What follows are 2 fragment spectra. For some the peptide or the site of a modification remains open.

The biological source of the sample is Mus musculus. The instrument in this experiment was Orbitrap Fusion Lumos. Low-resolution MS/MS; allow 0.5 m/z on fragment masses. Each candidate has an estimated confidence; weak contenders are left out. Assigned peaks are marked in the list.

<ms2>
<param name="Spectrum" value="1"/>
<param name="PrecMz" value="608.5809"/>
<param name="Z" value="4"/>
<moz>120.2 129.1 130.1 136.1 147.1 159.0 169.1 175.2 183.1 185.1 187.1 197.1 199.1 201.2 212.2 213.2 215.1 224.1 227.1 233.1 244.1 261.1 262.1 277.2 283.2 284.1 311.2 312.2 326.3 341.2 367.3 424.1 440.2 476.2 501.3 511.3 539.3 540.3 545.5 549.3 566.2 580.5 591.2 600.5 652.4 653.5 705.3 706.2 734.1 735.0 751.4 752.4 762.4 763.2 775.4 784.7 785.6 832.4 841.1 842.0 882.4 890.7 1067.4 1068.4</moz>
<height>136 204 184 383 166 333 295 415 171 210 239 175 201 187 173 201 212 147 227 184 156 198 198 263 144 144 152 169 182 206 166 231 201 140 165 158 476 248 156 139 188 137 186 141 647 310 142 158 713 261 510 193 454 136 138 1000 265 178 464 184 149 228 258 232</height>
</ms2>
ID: no peptide assigned

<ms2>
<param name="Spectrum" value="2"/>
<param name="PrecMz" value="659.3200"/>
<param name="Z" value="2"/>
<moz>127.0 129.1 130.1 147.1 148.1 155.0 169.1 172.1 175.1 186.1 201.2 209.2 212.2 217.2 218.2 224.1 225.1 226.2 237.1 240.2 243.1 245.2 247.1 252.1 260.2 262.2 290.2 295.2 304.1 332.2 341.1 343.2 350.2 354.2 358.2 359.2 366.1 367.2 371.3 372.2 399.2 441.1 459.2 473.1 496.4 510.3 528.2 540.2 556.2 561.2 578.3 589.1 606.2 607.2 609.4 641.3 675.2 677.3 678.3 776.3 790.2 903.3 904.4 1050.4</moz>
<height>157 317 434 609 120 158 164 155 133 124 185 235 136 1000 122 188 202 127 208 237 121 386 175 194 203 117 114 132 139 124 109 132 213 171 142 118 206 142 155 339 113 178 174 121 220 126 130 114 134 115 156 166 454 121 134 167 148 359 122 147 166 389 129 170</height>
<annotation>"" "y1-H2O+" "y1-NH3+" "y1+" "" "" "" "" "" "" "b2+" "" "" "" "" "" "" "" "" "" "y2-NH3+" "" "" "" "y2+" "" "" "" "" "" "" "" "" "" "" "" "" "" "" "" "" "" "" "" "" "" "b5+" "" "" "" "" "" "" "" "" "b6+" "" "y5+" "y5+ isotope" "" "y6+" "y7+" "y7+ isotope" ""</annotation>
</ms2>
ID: EAVDIICS[Phospho]FLK [95%]
Source protein: 2'-5'-oligoadenylate synthase 2 (Oas2, E9Q9A9)
Residues: 407-417
Order not shown by the fragments: E1-A2, V3-D4, C7-F9